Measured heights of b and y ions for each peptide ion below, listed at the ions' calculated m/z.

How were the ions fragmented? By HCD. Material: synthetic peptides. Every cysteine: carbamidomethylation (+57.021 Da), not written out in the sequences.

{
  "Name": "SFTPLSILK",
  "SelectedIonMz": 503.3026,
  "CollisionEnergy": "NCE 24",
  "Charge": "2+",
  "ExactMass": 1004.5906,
  "productMz": [670.45, 771.50, 235.11, 386.25, 336.16, 335.73, 147.11, 460.31, 573.40, 260.20, 373.28],
  "i": [100, 72, 67, 36, 30, 23, 5, 5, 5, 3, 1],
  "assignment": ["y6", "y7", "b2", "y7^2+", "b3", "y6^2+", "y1", "y4", "y5", "y2", "y3"]
}

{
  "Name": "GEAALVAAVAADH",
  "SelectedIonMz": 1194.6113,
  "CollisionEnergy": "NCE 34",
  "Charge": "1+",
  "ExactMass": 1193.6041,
  "productMz": [413.18, 156.08, 329.15, 271.10, 258.11, 683.37, 612.34, 442.23, 512.25, 342.14, 654.32, 583.28, 541.30, 187.07, 753.39, 782.44, 853.48, 1008.55],
  "i": [100, 93, 82, 70, 68, 65, 63, 60, 57, 52, 49, 43, 42, 15, 14, 14, 9, 5],
  "assignment": ["y4", "y1", "b4", "y2", "b3", "b8", "b7", "b5", "y5", "y3", "y7", "y6", "b6", "b2", "y8", "b9", "b10", "y11"]
}

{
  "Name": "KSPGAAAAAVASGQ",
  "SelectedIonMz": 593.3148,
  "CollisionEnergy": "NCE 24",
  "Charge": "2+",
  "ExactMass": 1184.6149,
  "productMz": [147.08, 204.10, 291.13, 895.50, 824.46, 362.17, 982.53, 1039.55, 725.39, 461.24, 448.25, 412.73, 216.13, 654.36, 970.50, 583.32, 532.27, 491.77, 512.28, 603.31, 441.25, 674.35, 363.20, 520.28, 745.38, 313.19],
  "i": [100, 99, 94, 90, 85, 77, 59, 48, 36, 26, 24, 22, 21, 21, 21, 19, 18, 12, 11, 11, 10, 8, 5, 5, 5, 2],
  "assignment": ["y1", "y2", "y3", "b11", "b10", "y4", "b12", "b13", "b9", "y5", "b11^2+", "b10^2+", "b2", "b8", "y12", "b7", "y6", "b12^2+", "b6", "y7", "b5", "y8", "b9^2+", "b13^2+", "y9", "b3"]
}

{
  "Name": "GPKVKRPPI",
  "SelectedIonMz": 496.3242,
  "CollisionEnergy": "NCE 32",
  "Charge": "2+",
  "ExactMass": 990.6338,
  "productMz": [709.47, 610.40, 837.57, 382.24, 155.08, 326.21, 283.18, 467.81, 419.29, 482.31, 666.44, 229.15, 132.10],
  "i": [100, 91, 44, 39, 32, 30, 25, 25, 23, 18, 17, 8, 6],
  "assignment": ["y6", "y5", "y7", "b4", "b2", "y3", "b3", "y8^2+", "y7^2+", "y4", "b6", "y2", "y1"]
}

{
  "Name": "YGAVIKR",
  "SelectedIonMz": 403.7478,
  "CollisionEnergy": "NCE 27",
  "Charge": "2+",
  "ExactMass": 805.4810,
  "productMz": [643.42, 322.22, 221.09, 416.30, 586.40, 515.37, 293.71, 292.13, 175.12, 303.21, 258.19, 391.20],
  "i": [100, 56, 46, 46, 42, 41, 33, 29, 15, 11, 7, 6],
  "assignment": ["y6", "y6^2+", "b2", "y3", "y5", "y4", "y5^2+", "b3", "y1", "y2", "y4^2+", "b4"]
}

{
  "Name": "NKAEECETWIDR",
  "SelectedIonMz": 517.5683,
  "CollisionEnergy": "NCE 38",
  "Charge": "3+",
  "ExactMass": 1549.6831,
  "productMz": [403.23, 589.31, 175.12, 690.36, 290.15, 572.27, 243.15, 819.40, 443.22, 314.18, 732.30, 861.34, 962.39, 979.43, 366.65],
  "i": [100, 100, 85, 68, 34, 24, 17, 16, 13, 10, 9, 6, 4, 3, 1],
  "assignment": ["y3", "y4", "y1", "y5", "y2", "b5", "b2", "y6", "b4", "b3", "b6", "b7", "b8", "y7", "b6^2+"]
}

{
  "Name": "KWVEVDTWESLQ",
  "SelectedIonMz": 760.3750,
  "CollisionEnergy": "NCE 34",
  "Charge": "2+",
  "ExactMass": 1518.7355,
  "productMz": [147.08, 260.16, 858.44, 642.36, 1044.51, 757.39, 414.25, 543.29, 1173.56, 1260.59, 347.19, 315.18, 476.24, 522.76, 587.28],
  "i": [100, 25, 17, 13, 11, 10, 9, 7, 5, 5, 4, 3, 1, 1, 1],
  "assignment": ["y1", "y2", "b7", "b5", "b8", "b6", "b3", "b4", "b9", "b10", "y3", "b2", "y4", "b8^2+", "b9^2+"]
}

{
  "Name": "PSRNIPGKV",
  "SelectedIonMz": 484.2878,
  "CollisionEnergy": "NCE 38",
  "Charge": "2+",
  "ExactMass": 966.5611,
  "productMz": [568.32, 455.24, 722.39, 246.18, 341.19, 400.26, 850.49, 333.19, 303.20, 284.66, 425.75, 118.09, 870.52, 665.37],
  "i": [100, 92, 85, 24, 21, 21, 15, 14, 13, 11, 11, 10, 10, 6],
  "assignment": ["b5", "b4", "b7", "y2", "b3", "y4", "b8", "b6^2+", "y3", "b5^2+", "b8^2+", "y1", "y8", "b6"]
}

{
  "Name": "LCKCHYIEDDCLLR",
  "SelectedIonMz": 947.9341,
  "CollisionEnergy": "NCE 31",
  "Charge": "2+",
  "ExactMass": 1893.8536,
  "productMz": [1196.56, 1033.50, 811.38, 1333.62, 920.41, 891.39, 561.32, 676.34, 1493.65, 562.25, 862.37, 274.12, 699.31, 747.33, 791.37, 175.12, 975.45, 667.31, 1219.52, 1104.50, 1621.75, 402.22, 288.20, 1607.67, 1720.75],
  "i": [100, 93, 82, 81, 61, 59, 55, 52, 48, 40, 37, 36, 32, 28, 27, 25, 25, 20, 15, 13, 11, 8, 7, 3, 3],
  "assignment": ["y9", "y8", "y12^2+", "y10", "y7", "y13^2+", "y4", "y5", "y11", "b4", "b6", "b2", "b5", "y11^2+", "y6", "y1", "b7", "y10^2+", "b9", "b8", "y12", "b3", "y2", "b12", "b13"]
}

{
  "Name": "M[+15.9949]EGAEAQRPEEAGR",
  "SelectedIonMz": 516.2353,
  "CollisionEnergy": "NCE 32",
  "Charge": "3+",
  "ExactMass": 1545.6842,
  "productMz": [635.81, 507.26, 571.78, 700.33, 607.30, 471.74, 658.32, 277.09, 303.18, 407.71, 334.11, 432.22, 175.12, 329.66, 405.14],
  "i": [100, 39, 24, 24, 18, 9, 9, 8, 5, 5, 4, 3, 2, 2, 1],
  "assignment": ["y12^2+", "y9^2+", "y10^2+", "y13^2+", "y11^2+", "y8^2+", "y6", "b2", "y3", "y7^2+", "b3", "y4", "y1", "y6^2+", "b4"]
}

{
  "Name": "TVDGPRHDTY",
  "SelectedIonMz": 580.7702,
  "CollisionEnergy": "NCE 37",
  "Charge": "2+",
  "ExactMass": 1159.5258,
  "productMz": [845.39, 960.42, 201.12, 423.20, 182.08, 788.37, 878.41, 283.13, 626.33, 439.71, 480.71, 1059.49, 316.15, 535.21, 763.38, 490.23, 530.25],
  "i": [100, 97, 28, 20, 18, 17, 16, 11, 10, 8, 7, 6, 5, 5, 5, 4, 4],
  "assignment": ["y7", "y8", "b2", "y7^2+", "y1", "y6", "b8", "y2", "b6", "b8^2+", "y8^2+", "y9", "b3", "y4", "b7", "b9^2+", "y9^2+"]
}